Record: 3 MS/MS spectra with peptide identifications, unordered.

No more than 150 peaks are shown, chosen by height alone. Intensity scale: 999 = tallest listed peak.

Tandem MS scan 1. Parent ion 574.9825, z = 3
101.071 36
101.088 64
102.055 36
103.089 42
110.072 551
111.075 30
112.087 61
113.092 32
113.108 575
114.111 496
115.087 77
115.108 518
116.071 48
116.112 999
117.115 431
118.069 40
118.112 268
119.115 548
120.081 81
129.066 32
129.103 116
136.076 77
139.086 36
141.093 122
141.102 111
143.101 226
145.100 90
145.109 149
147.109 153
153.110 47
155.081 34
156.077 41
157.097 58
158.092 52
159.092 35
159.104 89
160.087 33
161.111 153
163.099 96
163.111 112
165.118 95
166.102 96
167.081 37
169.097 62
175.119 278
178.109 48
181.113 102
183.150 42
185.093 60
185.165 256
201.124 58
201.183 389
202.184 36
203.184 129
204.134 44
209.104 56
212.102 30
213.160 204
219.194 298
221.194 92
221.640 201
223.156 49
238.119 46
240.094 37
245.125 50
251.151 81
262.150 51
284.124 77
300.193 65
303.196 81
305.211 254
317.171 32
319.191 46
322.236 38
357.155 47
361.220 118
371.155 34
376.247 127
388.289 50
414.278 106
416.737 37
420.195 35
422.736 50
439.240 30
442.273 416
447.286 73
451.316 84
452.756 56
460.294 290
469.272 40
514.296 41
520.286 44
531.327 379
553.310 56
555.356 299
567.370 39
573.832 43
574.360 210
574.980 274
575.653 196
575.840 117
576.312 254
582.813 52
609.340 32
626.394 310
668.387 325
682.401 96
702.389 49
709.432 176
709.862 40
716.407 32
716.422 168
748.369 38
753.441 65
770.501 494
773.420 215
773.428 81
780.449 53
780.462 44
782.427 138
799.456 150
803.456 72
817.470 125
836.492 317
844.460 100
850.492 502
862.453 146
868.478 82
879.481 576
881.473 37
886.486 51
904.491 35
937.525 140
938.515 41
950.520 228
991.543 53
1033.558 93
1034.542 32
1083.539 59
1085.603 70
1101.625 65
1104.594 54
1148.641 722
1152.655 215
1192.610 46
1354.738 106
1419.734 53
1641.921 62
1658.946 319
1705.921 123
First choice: [iTRAQ8plex]-HLAM[Oxidation]APNHAVVSR
Confidence: secure, 99%
Modified residues: an iTRAQ 8-plex tag on the N-terminus and oxidation on M4
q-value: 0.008
From protein: Lactotransferrin (LTF, P02788)
Protein's organism: Homo sapiens
What each peak is:
| m/z | ion |
|---|---|
| 175.119 | y(1) |
| 262.150 | y(2) |
| 361.220 | y(3) |
| 181.113 | y(3)++ |
| 460.294 | y(4) |
| 531.327 | y(5) |
| 668.387 | y(6) |
| 782.427 | y(7) |
| 879.481 | y(8) |
| 950.520 | y(9) |
| 442.273 | b(1) |
| 221.640 | b(1)++ |
| 555.356 | b(2) |
| 626.394 | b(3) |
| 773.428 | b(4) |
| 844.460 | b(5) |
| 422.736 | b(5)++ |
| 1192.610 | b(8) |
| 158.092 | y(1)-NH3 |
| 245.125 | y(2)-NH3 |
| 514.296 | y(5)-NH3 |
| 862.453 | y(8)-NH3 |
| 1033.558 | y(10)-CH4SO |
| 1104.594 | y(11)-CH4SO |
| 709.432 | b(4)-CH4SO |
| 780.462 | b(5)-CH4SO |
| 414.278 | a(1) |
| 574.980 | prec+++ |
| 420.195 | APNH internal |
| 110.072 | H immonium |
| 112.087 | R-NH3 immonium |
| 305.211 | whole tag |
| 113.108 | reporter ion |
| 114.111 | reporter ion |
| 115.108 | reporter ion |
| 116.112 | reporter ion |
| 117.115 | reporter ion |
| 118.112 | reporter ion |
| 119.115 | reporter ion |
| 111.075 | H immonium M+1 |

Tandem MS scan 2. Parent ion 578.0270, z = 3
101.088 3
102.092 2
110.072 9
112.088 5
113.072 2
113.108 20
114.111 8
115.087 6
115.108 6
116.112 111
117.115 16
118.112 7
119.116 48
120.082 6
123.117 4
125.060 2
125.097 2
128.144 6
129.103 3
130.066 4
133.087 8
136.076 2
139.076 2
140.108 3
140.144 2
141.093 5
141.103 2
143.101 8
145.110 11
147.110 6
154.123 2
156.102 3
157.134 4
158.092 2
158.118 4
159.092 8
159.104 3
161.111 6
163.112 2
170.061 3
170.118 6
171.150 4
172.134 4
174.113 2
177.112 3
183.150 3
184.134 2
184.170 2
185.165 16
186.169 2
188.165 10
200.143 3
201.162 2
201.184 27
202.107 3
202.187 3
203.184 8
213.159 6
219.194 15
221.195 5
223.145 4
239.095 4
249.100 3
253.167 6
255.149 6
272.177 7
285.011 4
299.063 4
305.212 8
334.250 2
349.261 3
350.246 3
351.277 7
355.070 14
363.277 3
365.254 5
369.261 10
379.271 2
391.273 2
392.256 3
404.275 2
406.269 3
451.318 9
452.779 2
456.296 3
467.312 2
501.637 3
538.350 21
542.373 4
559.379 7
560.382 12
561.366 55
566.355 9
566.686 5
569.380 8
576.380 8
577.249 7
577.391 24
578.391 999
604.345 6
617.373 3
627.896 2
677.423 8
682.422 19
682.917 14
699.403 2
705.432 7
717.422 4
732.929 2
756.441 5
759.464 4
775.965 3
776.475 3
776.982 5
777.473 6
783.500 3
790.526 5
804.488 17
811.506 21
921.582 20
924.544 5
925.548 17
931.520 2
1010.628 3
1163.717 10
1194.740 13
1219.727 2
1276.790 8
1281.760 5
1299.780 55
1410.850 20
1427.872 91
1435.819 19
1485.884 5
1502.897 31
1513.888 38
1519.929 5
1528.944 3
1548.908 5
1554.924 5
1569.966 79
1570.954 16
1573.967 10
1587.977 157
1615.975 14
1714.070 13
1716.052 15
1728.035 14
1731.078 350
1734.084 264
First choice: VLRSILENLRSK[iTRAQ8plex]
Confidence: probable, 90%
Modified residues: an iTRAQ 8-plex tag on K12
From protein: Fibrinogen beta chain (FGB, P02675)
Protein's organism: Homo sapiens
What each peak is:
| m/z | ion |
|---|---|
| 451.318 | y(1) |
| 538.350 | y(2) |
| 404.275 | y(4)++ |
| 921.582 | y(5) |
| 1163.717 | y(7) |
| 1276.790 | y(8) |
| 682.422 | y(9)++ |
| 1519.929 | y(10) |
| 213.159 | b(2) |
| 369.261 | b(3) |
| 456.296 | b(4) |
| 569.380 | b(5) |
| 811.506 | b(7) |
| 925.548 | b(8) |
| 1194.740 | b(10) |
| 1281.760 | b(11) |
| 677.423 | y(3)-NH3 |
| 452.779 | y(5)-NH3++ |
| 1502.897 | y(10)-NH3 |
| 1615.975 | y(11)-NH3 |
| 185.165 | a(2) |
| 783.500 | a(7) |
| 112.088 | R-NH3 immonium |
| 305.212 | whole tag |
| 113.108 | reporter ion |
| 114.111 | reporter ion |
| 115.108 | reporter ion |
| 116.112 | reporter ion |
| 117.115 | reporter ion |
| 118.112 | reporter ion |
| 119.116 | reporter ion |
| 186.169 | a(2) M+1 |
| 682.917 | y(9)++ M+1 |

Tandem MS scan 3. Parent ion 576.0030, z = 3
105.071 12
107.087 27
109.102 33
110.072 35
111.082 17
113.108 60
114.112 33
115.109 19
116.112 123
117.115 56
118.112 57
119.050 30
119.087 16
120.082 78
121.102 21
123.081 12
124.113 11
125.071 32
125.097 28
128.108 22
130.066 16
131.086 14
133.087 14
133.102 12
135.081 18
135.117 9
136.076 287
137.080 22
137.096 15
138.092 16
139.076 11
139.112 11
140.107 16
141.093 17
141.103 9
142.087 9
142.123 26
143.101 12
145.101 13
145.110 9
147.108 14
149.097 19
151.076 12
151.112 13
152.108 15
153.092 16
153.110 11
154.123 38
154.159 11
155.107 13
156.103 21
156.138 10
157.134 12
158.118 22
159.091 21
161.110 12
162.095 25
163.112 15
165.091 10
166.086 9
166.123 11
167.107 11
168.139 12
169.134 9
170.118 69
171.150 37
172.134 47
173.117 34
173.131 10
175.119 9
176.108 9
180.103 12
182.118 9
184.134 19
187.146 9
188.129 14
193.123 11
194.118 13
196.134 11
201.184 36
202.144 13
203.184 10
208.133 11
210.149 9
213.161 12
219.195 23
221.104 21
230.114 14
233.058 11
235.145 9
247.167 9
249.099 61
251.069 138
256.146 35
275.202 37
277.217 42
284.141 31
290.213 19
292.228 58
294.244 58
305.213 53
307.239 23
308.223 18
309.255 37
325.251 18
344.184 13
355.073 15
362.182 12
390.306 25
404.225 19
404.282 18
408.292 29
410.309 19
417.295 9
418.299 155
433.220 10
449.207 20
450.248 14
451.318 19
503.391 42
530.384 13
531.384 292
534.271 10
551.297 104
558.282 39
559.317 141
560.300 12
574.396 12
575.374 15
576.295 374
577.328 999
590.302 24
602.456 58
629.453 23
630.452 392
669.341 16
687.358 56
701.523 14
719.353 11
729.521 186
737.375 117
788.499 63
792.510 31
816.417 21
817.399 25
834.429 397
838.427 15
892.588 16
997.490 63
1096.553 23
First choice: [iTRAQ8plex]-LLVVYPWTQRF
Confidence: secure, 99%
Modified residues: an iTRAQ 8-plex tag on the N-terminus
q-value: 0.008
What each peak is:
| m/z | ion |
|---|---|
| 166.086 | y(1) |
| 450.248 | y(3) |
| 551.297 | y(4) |
| 737.375 | y(5) |
| 834.429 | y(6) |
| 997.490 | y(7) |
| 1096.553 | y(8) |
| 418.299 | b(1) |
| 531.384 | b(2) |
| 630.452 | b(3) |
| 729.521 | b(4) |
| 892.588 | b(5) |
| 433.220 | y(3)-NH3 |
| 534.271 | y(4)-NH3 |
| 816.417 | y(6)-H2O |
| 817.399 | y(6)-NH3 |
| 390.306 | a(1) |
| 503.391 | a(2) |
| 602.456 | a(3) |
| 701.523 | a(4) |
| 213.161 | LV internal |
| 230.114 | TQ internal |
| 256.146 | PW-CO internal |
| 284.141 | PW internal |
| 669.341 | PWTQR internal |
| 136.076 | Y immonium |
| 159.091 | W immonium |
| 305.213 | whole tag |
| 113.108 | reporter ion |
| 114.112 | reporter ion |
| 115.109 | reporter ion |
| 116.112 | reporter ion |
| 117.115 | reporter ion |
| 118.112 | reporter ion |
| 121.102 | reporter ion |
| 137.080 | Y immonium M+1 |

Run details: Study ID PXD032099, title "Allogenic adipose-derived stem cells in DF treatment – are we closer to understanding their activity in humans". The sample analysed here came from Homo sapiens. Conditions of this sample: material: wound scraping; clinical group: neuropathic diabetic foot ulcer. Digestion protease: trypsin. Source instrument: Q Exactive. Where isotope peaks gave a fragment's charge, it was converted to its singly charged m/z.